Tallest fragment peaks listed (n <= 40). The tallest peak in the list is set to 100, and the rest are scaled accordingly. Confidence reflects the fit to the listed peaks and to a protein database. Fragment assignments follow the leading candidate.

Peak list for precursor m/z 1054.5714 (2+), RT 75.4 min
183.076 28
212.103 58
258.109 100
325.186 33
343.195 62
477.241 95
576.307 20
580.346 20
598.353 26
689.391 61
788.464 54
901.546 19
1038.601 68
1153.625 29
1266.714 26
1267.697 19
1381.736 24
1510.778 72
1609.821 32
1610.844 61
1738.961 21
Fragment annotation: y_5 at 477.241 | y_6 +V at 576.307 | y_7 +L at 689.391 | y_8 +V at 788.464 | y_9 +I at 901.546 | y_10 +H at 1038.601 | y_11 +D at 1153.625 | y_12 +I at 1266.714 | y_13 +D at 1381.736 | y_14 +E at 1510.778 | b_3 +EAG at 258.109 | b_6 +IKV at 598.353 | b_2-H2O at 183.076 | b_6-H2O at 580.346
Sequence: EAGIKVEDIDHIVLVGGSTR (prob. 99%)
PTMs: none
Mass error: +0.4 ppm
Bond coverage: 11 of 19
Order not shown by the fragments: E1-G3, I4-V6, G16-R20

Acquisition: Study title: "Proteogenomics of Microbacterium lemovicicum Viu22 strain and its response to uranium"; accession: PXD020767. Source organism: Microbacterium sp. LEw-1055. Conditions of this sample: strain: Viu22. For digestion, trypsin was used. Acquisition instrument: Q Exactive HF.